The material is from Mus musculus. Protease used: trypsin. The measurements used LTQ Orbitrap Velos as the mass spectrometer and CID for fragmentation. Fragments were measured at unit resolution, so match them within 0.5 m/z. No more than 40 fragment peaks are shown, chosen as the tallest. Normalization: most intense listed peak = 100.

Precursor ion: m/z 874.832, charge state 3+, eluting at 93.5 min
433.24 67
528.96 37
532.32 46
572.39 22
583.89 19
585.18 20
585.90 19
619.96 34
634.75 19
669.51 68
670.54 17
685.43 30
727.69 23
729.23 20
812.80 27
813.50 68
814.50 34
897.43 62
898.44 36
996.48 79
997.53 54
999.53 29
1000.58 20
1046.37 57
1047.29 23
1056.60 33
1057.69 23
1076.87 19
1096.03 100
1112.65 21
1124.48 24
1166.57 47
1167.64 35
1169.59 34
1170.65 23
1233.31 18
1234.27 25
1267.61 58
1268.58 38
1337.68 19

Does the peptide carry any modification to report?
Yes. To report: a TMT 6/10/11-plex tag on the N-terminus, N-ethylmaleimide on C17 and a TMT 6/10/11-plex tag on K21.

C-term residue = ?
Lysine (K)

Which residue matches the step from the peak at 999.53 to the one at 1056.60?
A difference of 57.07 is observed; it matches glycine (G), residue mass 57.02.

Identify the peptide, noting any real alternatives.
(+229.16)-AVATLQGEGLSVTGIVC(+125.05)HVGK(+229.16)
Estimated confidence: very high, 99%

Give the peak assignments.
433.24 = y2+, 532.32 = y3+, 572.39 = b4+, 583.89 = y8++, 585.18 = y14+++ or b10++, 619.96 = b11-H2O++, 669.51 = y4+ or b12-H2O++, 685.43 = b5+, 727.69 = y11++, 729.23 = b13++, 812.80 = y13++, 813.50 = b6+, 814.50 = b6+ isotope, 897.43 = y5+, 898.44 = y5+ isotope, 996.48 = y6+, 997.53 = y6+ isotope, 999.53 = b8+, 1000.58 = b8+ isotope, 1046.37 = b18++, 1056.60 = b9+, 1057.69 = b9+ isotope, 1076.87 = y18++, 1096.03 = b19++, 1124.48 = b20++, 1166.57 = y8+, 1167.64 = y8+ isotope, 1169.59 = b10+, 1170.65 = b10+ isotope, 1267.61 = y9+, 1268.58 = y9+ isotope, 1337.68 = b12-H2O+

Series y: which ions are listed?
y2, y3, y5, y6, y8, y9, y11, y13 and y18.